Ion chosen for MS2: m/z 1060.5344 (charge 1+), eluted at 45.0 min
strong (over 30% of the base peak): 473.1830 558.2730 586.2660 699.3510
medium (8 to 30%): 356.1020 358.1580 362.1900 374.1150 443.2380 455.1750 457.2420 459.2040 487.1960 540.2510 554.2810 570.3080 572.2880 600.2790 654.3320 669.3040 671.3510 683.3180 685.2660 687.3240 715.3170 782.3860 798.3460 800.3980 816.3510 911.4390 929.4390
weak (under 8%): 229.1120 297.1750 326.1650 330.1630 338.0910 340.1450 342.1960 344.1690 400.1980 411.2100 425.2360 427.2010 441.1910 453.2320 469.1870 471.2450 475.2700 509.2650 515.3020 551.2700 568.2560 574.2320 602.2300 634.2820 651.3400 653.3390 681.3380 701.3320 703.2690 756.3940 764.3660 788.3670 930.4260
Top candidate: VEEDIITEL (confidence 99%)
Monoisotopic mass: 1059.5336 Da
Mass error: -6.1 ppm
Bonds covered: 6 of 8
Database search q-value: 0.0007
Species: Homo sapiens
Measured neutral mass: 1059.527 Da
Order not shown by the fragments: V1-E3
Fragment ions: 362.1900 y(3), 475.2700 y(4), 358.1580 b(3), 473.1830 b(4), 586.2660 b(5), 699.3510 b(6), 800.3980 b(7), 929.4390 b(8), 455.1750 b(4)-H2O, 568.2560 b(5)-H2O, 681.3380 b(6)-H2O, 782.3860 b(7)-H2O, 911.4390 b(8)-H2O, 330.1630 a(3), 558.2730 a(5), 671.3510 a(6), 229.1120 int(DI), 342.1960 int(DII), 356.1020 int(EED-H2O), 374.1150 int(EED), 471.2450 int(EDII), 487.1960 int(EEDI)

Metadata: The sample was taken from Homo sapiens. Recorded for this sample: material: pleural effusion cells; clinical group: epithelioid malignant pleural mesothelioma; extract: HLA class I peptides (W6/32 immunoprecipitation). The peptides went into the measurement without being digested by a protease. The instrument in this experiment was Bruker Daltonics timsTOF series.